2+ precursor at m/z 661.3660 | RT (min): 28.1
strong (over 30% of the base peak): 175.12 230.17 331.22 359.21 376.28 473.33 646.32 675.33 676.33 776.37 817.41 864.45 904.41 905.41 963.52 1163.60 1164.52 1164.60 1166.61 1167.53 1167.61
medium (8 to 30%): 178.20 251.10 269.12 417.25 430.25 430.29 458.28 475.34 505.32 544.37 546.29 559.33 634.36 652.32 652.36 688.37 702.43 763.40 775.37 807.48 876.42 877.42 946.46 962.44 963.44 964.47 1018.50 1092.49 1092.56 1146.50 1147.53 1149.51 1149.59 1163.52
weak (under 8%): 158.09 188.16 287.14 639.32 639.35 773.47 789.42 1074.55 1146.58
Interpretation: [TMT6plex]-EVTEEEK[TMT6plex] 99%
Chemical formula: C51[13C]8H98N10[15N]2O21 | Calculated mass: 1320.7179 Da | Error: -0.3 ppm | Bonds covered: 6 of 6 | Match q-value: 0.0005 | Order not shown by the fragments: none
Fragment assignments: 230.17 = cleaved tag | 331.22 = a1 | 359.21 = b1 | 376.28 = y1 | 430.29 = a2 | 458.28 = b2 | 505.32 = y2 | 559.33 = b3 | 634.36 = y3 | 652.36 = parent-H2O++ | 688.37 = b4 | 763.40 = y4 | 789.42 = a5 | 817.41 = b5 | 864.45 = y5 | 946.46 = b6 | 963.52 = y6
Likely also present: [TMT6plex]-EATDEELER [z=2] - 175.12 = y1 | 417.25 = y3 | 430.25 = b2 | 546.29 = y4 | 646.32 = b4 | 675.33 = y5 | 775.37 = b5 | 904.41 = b6 | 962.44 = y8

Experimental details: Sample species: Mus musculus. The protease used was trypsin. Tandem mass spectra were obtained on Orbitrap Fusion Lumos by means of HCD fragmentation.